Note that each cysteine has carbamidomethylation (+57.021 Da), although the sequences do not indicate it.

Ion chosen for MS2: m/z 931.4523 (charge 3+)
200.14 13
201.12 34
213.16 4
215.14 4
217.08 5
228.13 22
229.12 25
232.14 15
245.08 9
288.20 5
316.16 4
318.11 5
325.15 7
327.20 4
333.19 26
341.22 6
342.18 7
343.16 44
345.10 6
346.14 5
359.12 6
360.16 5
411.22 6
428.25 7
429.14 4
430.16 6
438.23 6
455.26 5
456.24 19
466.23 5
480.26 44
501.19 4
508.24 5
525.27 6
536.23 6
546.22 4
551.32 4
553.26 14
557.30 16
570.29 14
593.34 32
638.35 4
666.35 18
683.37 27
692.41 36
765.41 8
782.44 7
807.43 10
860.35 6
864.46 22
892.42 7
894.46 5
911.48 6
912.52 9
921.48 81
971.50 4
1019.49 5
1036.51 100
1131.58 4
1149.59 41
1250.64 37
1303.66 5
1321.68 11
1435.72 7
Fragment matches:
  232.14 y2 +GR
  333.19 y3 +T
  480.26 y4 +F
  593.34 y5 +L
  692.41 y6 +V
  807.43 y7 +D
  864.46 y8 +G
  921.48 y9 +G
  1036.51 y10 +D
  1149.59 y11 +L
  1250.64 y12 +T
  1321.68 y13 +A
  1435.72 y14 +N
  229.12 b2 +DL
  343.16 b3 +N
  456.24 b4 +L
  570.29 b5 +N
  683.37 b6 +I
  782.44 b7 +V
  911.48 b8 +E
  316.16 y3-NH3
  1019.49 y10-NH3
  1131.58 y11-H2O
  1303.66 y13-H2O
  325.15 b3-H2O
  438.23 b4-H2O
  553.26 b5-NH3
  666.35 b6-NH3
  765.41 b7-NH3
  894.46 b8-NH3
  201.12 a2
  428.25 a4
  200.14 internal-LN-CO
  213.16 internal-IV
  215.14 internal-TL
  217.08 internal-DE-CO
  228.13 internal-LN
  245.08 internal-DE
  318.11 internal-MAD
  327.20 internal-NIV
  341.22 internal-LNL
  342.18 internal-NLN
  345.10 internal-DGGD
  359.12 internal-DEN
  360.16 internal-VEM
  430.16 internal-ADEN
  455.26 internal-LNLN
Suggested sequence: DLNLNIVEMADENATLDGGDVLFTGR
Confidence: 0.99
Modifications: none; Monoisotopic mass: 2791.3334 Da; Explained intensity: 89%; Backbone bonds with an ion: 20 of 25; Protein's organism: Dicentrarchus labrax

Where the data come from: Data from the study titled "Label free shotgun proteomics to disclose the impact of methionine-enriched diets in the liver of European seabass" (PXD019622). The sample is from Dicentrarchus labrax. Experimental condition: material: liver; time: 85 days of feeding. enzyme=trypsin. MS used: Q Exactive.